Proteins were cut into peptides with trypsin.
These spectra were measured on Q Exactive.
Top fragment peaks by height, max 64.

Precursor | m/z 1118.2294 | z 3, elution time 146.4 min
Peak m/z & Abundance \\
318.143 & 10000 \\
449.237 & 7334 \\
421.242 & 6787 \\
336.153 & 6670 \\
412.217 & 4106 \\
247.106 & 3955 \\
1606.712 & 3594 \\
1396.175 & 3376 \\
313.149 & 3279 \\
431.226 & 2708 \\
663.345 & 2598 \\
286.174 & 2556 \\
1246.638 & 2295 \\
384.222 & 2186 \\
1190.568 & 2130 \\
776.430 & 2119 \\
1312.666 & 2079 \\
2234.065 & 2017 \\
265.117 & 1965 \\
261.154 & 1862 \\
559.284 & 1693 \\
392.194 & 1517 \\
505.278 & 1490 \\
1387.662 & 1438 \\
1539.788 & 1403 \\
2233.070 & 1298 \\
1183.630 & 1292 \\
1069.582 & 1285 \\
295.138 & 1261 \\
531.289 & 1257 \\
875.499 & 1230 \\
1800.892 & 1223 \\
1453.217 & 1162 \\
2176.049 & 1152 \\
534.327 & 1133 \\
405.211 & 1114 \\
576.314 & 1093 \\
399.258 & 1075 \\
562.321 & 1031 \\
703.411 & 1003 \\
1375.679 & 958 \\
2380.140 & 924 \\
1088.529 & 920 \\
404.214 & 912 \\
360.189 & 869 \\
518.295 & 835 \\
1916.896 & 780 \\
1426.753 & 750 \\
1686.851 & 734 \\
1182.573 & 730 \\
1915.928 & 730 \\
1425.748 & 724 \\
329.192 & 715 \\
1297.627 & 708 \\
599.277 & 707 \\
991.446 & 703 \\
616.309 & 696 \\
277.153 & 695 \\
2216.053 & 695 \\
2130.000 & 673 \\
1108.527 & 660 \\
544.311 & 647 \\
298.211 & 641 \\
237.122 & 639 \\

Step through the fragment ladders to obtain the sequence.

Precursor (3+) at m/z 1118.2294: neutral mass 3351.666 Da.

y series read C-terminus first; origin at water plus a proton (19.018):
y2 261.154: +242.136 = a gap, perhaps E + L/I, or K + N
y3 392.194: +131.040 = M
y4 505.278: +113.084 = L/I
y5 576.314: +71.036 = A
y6 663.345: +87.031 = S
y7 776.430: +113.085 = L/I
y8 875.499: +99.069 = V
y10 1069.582: +194.083 = a gap, perhaps G + H
y11 1183.630: +114.048 = N
y12 1312.666: +129.036 = E
y13 1425.748: +113.082 = L/I
y14 1539.788: +114.040 = N
y15 1686.851: +147.063 = F
y16 1800.892: +114.041 = N
y17 1915.928: +115.036 = D
y19 2176.049: +260.121 = a gap, perhaps L/I + M(+15.99), or P + Y
y20 2233.070: +57.021 = G
y21 2380.140: +147.070 = F
Beyond the last y ion, up to the whole peptide (MH+): 972.53 = a gap that this step does not resolve

b series | from N-terminus | start H+ (1.007):
b2 265.117: +264.110 = a gap, perhaps T + Y
b3 336.153: +71.036 = A
b4 449.237: +113.084 = L/I
b5 562.321: +113.084 = L/I

The complement of y 2380.140 lies 411.22 from b 562.321: a gap that this step does not resolve

The steps fix <gap 264.110>ALL<gap 411.22>FG<gap 260.121>DNFNLEN<gap 194.083>VLSALM<gap 242.136>, where a mass stands for residues that they leave open. Read L as L or I.

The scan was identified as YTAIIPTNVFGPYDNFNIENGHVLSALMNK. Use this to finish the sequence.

264.110: YT, 264.111 by calculation
411.22: PTNV, 411.212 by calculation
260.121: PY, 260.116 by calculation
194.083: GH, 194.080 by calculation
242.136: NK, 242.138 by calculation
Its calculated mass is 3351.660 Da, and the precursor gives 3351.666.

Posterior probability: 0.99
Fragment assignments: 318.143 (b3-H2O); 449.237 (b4); 421.242 (a4); 336.153 (b3); 412.217 (internal PTNV); 247.106 (b2-H2O); 1396.175 (y25++); 313.149 (internal PTN); 431.226 (b4-H2O); 663.345 (y6); 286.174 (internal TAI); 1190.568 (y21++); 776.430 (y7); 1312.666 (y12); 2234.065 (y20 13C); 265.117 (b2); 261.154 (y2); 559.284 (y5-NH3); 392.194 (y3); 505.278 (y4); 1387.662 (y25-NH3++); 1539.788 (y14); 2233.070 (y20); 1183.630 (y11); 1069.582 (y10); 295.138 (internal PTN-H2O); 875.499 (y8); 1800.892 (y16); 2176.049 (y19); 534.327 (a5); 576.314 (y5); 399.258 (internal TAII); 562.321 (b5); 2380.140 (y21); 1088.529 (y19++); 1426.753 (y13 13C); 1686.851 (y15); 1915.928 (y17); 1425.748 (y13); 616.309 (internal PTNVFG); 2216.053 (y20-NH3); 1108.527 (y20-NH3++); 544.311 (b5-H2O); 298.211 (internal AII); 237.122 (a2)